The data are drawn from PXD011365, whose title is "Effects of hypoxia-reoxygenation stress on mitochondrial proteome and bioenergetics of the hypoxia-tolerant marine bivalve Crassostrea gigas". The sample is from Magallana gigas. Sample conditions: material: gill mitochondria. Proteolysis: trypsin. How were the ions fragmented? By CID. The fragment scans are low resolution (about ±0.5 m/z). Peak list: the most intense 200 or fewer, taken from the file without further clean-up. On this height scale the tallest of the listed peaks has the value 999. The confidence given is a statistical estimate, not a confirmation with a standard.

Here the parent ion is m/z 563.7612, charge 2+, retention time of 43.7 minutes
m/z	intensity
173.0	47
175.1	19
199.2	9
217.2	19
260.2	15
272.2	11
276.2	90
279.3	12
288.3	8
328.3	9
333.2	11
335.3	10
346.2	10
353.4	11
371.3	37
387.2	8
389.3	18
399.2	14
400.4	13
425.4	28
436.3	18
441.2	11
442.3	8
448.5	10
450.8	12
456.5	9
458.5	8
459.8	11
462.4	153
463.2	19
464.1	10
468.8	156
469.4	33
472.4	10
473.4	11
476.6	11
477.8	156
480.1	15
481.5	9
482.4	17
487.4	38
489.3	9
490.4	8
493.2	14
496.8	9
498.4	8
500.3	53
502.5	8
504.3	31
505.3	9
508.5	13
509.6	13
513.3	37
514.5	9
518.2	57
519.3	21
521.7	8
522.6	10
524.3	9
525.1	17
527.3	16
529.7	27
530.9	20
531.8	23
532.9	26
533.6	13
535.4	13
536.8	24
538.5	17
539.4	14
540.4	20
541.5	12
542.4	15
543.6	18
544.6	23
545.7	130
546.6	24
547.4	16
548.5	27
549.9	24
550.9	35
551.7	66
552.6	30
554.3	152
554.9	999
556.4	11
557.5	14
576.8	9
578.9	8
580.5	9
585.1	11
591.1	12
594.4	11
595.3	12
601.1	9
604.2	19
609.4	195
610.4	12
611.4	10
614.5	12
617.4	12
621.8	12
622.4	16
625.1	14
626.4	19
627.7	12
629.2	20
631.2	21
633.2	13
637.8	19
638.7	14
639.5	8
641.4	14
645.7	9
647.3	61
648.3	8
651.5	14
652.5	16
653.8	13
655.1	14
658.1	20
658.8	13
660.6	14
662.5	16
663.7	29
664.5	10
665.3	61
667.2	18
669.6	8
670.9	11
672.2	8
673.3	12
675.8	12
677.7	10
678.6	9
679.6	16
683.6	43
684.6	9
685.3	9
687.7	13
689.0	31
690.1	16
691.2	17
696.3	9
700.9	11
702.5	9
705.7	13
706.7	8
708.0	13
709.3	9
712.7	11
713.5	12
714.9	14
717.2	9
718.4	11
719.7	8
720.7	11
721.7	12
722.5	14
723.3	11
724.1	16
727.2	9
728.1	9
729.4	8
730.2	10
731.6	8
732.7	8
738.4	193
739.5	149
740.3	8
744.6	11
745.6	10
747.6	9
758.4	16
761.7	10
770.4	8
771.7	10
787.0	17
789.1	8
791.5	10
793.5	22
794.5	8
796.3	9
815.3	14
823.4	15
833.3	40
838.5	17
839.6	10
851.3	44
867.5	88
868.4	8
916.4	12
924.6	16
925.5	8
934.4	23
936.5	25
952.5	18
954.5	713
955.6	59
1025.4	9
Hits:
  TASEEFWTR - 0.99
Modified residues: none
Molecular formula: C50H71N13O17
Theoretical neutral mass: 1125.5091 Da
Mass error: -1.1 ppm
Matched intensity: 54%
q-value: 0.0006
Precursor neutral mass: 1125.508 Da
Labelled peaks: 173.0 [b2] | 276.2 [y2] | 371.3 [b4-H2O] | 462.4 [y3] | 463.2 [y3 13C] | 468.8 [y7-H2O^2] | 477.8 [y7^2] | 500.3 [b5-H2O] | 513.3 [y8^2] | 518.2 [b5] | 519.3 [b5 13C] | 554.9 [precursor-H2O^2] | 609.4 [y4] | 610.4 [y4 13C] | 647.3 [b6-H2O] | 648.3 [b6-H2O 13C] | 665.3 [b6] | 738.4 [y5] | 833.3 [b7-H2O] | 851.3 [b7] | 867.5 [y6] | 868.4 [y6 13C] | 934.4 [b8-H2O] | 936.5 [y7-H2O] | 954.5 [y7] | 955.6 [y7 13C]